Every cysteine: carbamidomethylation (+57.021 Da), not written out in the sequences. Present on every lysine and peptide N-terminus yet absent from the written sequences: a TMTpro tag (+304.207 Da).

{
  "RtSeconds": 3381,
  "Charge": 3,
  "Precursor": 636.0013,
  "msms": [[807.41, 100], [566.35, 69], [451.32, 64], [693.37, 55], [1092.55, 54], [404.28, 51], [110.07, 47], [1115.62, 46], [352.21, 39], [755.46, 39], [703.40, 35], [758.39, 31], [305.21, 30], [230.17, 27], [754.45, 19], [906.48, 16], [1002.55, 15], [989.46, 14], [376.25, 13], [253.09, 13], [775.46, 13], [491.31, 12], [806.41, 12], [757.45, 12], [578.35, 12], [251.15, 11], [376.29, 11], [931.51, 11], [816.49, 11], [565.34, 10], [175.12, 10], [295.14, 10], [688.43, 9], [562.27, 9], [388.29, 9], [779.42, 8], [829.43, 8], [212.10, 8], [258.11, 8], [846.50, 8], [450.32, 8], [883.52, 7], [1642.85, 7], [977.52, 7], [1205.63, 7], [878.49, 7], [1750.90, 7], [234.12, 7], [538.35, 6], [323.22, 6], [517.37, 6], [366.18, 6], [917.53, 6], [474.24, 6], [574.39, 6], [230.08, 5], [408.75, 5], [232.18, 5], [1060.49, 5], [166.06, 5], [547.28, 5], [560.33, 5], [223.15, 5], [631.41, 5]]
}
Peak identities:
m/z 110.07: imm H
m/z 175.12: y1
m/z 305.21: cleaved tag
m/z 376.29: a1
m/z 404.28: b1
m/z 517.37: b2
m/z 562.27: y4
m/z 574.39: b3
m/z 631.41: b4
m/z 688.43: b5
m/z 757.45: b6-H2O
m/z 758.39: y6
m/z 775.46: b6
m/z 829.43: y7
m/z 846.50: b7
m/z 917.53: b8
m/z 989.46: y8
m/z 1060.49: y9
Putative peptide: VLGGGSAACAPVSHYR
Posterior probability: 99%
Modified residues: only the fixed ones
Bond coverage: 12 of 15
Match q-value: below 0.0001
Observed mass: 1904.982 Da
Stretches of unproven order: P11-V12, S13-Y15
Probable co-eluting peptide: VSSDNVADLHDK (3+, m/z 636.68): y1 451.32, b2 491.31, y2 566.35, b3 578.35, b4 693.37, y3 703.40, b5 807.41, y4 816.49, b6 906.48, y5 931.51, b7 977.52, y6 1002.55, b8 1092.55, b9 1205.63

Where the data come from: The origin of the sample is Mus musculus. Digestion enzyme: trypsin. The data come from Orbitrap Fusion Lumos.